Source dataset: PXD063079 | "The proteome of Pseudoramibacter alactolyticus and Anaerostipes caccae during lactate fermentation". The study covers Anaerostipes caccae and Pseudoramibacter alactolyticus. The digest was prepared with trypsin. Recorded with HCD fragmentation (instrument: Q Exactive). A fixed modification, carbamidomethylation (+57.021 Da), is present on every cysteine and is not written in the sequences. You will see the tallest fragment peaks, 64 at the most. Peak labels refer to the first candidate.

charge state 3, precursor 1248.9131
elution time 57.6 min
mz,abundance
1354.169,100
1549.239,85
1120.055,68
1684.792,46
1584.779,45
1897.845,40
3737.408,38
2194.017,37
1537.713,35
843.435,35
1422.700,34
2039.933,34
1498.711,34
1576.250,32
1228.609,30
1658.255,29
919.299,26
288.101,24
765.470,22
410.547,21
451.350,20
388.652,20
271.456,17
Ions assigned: 1354.169: y26²⁺ | 1549.239: y29²⁺ | 1684.792: y32²⁺ | 1897.845: y17 | 1537.713: y14 | 1422.700: y13 | 2039.933: y19 | 1498.711: y28²⁺ | 1576.250: y30-NH3²⁺ | 1228.609: y11 | 288.101: b3-H2O
Match: GM(+15.99)TAAEATCQ(+0.98)PGGVIIMAASCIDGHGGKELYDTFAK
Certainty: leaning
Other contenders: GM(+15.99)TAAEATCQPGGVIIMAASCIDGHGGKELYDTFAK via the M+1 peak (doubtful)
Protein: Uncharacterized protein (ANACAC_01344, B0MCQ2)
Neutral mass: 3743.717 Da